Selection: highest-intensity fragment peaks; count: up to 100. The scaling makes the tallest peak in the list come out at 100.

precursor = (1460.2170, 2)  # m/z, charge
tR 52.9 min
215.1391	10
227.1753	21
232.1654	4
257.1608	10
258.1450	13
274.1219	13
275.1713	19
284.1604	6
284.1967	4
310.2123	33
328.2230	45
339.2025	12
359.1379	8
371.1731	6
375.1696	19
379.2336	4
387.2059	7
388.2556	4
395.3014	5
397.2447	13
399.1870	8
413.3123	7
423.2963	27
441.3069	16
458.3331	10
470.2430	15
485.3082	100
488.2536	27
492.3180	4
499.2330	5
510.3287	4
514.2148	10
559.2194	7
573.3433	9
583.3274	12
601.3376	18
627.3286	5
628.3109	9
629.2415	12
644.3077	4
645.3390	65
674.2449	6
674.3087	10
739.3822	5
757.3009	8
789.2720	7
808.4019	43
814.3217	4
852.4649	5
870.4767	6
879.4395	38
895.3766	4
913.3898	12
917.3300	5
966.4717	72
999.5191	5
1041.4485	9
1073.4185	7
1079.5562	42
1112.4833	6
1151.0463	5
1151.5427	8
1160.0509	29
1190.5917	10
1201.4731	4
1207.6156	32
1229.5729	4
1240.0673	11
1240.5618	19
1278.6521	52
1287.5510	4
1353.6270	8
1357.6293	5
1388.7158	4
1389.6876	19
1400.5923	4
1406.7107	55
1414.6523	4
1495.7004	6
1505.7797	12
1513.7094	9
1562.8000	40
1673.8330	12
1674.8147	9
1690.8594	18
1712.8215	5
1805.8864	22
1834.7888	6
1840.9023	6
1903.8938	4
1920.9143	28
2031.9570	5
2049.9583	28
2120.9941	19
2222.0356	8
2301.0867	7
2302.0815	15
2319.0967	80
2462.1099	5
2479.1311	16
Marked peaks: 275.1713: y_2 +QK; 388.2556: y_3 +I; 485.3082: y_4 +P; 645.3390: y_5 +C(+57.02); 808.4019: y_6 +Y; 879.4395: y_7 +A; 966.4717: y_8 +S; 1079.5562: y_9 +L; 1207.6156: y_10 +Q; 1278.6521: y_11 +A; 1406.7107: y_12 +Q; 1505.7797: y_13 +V; 1562.8000: y_14 +G; 1690.8594: y_15 +Q; 1805.8864: y_16 +D; 1920.9143: y_17 +D; 2049.9583: y_18 +E; 2120.9941: y_19 +A; 2222.0356: y_20 +T; 2319.0967: y_21 +P; 1160.0509: y_21++; 2479.1311: y_22 +C(+57.02); 1240.0673: y_22++; 227.1753: b_2 +II; 328.2230: b_3 +T; 441.3069: b_4 +L; 601.3376: b_5 +C(+57.02); 870.4767: b_8 +PTA; 999.5191: b_9 +E; 1229.5729: b_11 +DD; 1357.6293: b_12 +Q; 1414.6523: b_13 +G; 1513.7094: b_14 +V; 1712.8215: b_16 +QA; 257.1608: y_2-H2O; 258.1450: y_2-NH3; 628.3109: y_5-NH3; 1190.5917: y_10-NH3; 1389.6876: y_12-NH3; 1673.8330: y_15-NH3; 1903.8938: y_17-NH3; 2031.9570: y_18-H2O; 2301.0867: y_21-H2O; 2302.0815: y_21-NH3; 1151.0463: y_21-H2O++; 1151.5427: y_21-NH3++; 2462.1099: y_22-NH3; 310.2123: b_3-H2O; 423.2963: b_4-H2O; 583.3274: b_5-H2O; 852.4649: b_8-H2O; 1495.7004: b_14-H2O; 413.3123: a_4; 573.3433: a_5; 215.1391: int(IT); 274.1219: int(LC(+57.02)); 339.2025: int(PIQ); 359.1379: int(C(+57.02)PT); 371.1731: int(LC(+57.02)P); 375.1696: int(TLC(+57.02)); 399.1870: int(PTAE); 488.2536: int(ITLC(+57.02)); 499.2330: int(C(+57.02)PIQ); 514.2148: int(PTAED); 629.2415: int(PTAEDD); 1240.5618: y_22++ isotope
Possible identities:
1) IITLC(+57.02)PTAEDDQGVQAQLSAYC(+57.02)PIQK | 0.99
Mods: carbamidomethylation on C5 and carbamidomethylation on C22
Formula: C125H203N33O43S2
Error: +1.4 ppm
Matched intensity: 86%
Backbone bonds with an ion: 23 of 25

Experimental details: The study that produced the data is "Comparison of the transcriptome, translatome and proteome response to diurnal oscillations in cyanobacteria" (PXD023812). The biological source of the sample is Synechocystis sp. PCC 6803 substr. GT-I. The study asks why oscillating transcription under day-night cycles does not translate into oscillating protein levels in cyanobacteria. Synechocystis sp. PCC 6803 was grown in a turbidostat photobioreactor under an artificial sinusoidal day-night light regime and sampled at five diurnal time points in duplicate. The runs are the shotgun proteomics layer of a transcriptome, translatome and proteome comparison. Sample conditions: strain: PCC 6803 substrain GT-I; material: cells; medium: BG-11; setting: turbidostat photobioreactor, artificial day-night light regime, 7% CO2. Digestion enzyme: trypsin. Mass spectrometer Q Exactive HF, fragmentation HCD.